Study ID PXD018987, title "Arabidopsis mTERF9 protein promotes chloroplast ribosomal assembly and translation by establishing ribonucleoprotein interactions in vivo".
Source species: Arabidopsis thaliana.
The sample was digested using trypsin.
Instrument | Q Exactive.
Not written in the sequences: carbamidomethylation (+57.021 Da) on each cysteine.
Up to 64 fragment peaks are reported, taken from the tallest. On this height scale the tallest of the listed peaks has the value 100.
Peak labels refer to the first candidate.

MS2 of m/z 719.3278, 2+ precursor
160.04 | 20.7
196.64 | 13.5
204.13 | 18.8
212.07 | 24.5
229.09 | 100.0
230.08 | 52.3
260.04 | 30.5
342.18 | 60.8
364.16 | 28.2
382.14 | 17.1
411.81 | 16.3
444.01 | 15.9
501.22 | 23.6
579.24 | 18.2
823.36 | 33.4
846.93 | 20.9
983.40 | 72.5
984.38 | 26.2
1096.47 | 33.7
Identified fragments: 204.13 -> y2+ +GK, 364.16 -> y3+ +C, 501.22 -> y4+ +H, 823.36 -> y7+ +GQH, 983.40 -> y8+ +C, 1096.47 -> y9+ +I, 229.09 -> b2+ +NN, 342.18 -> b3+ +L, 212.07 -> b2-NH3+
Proposed sequence: NNLICGQHHCGK (prob. 0.99)
PTMs: only the fixed ones
Calculated mass: 1436.6401 Da
Error: +0.6 ppm
Residues whose order the peaks leave open: G6-H8, G11-K12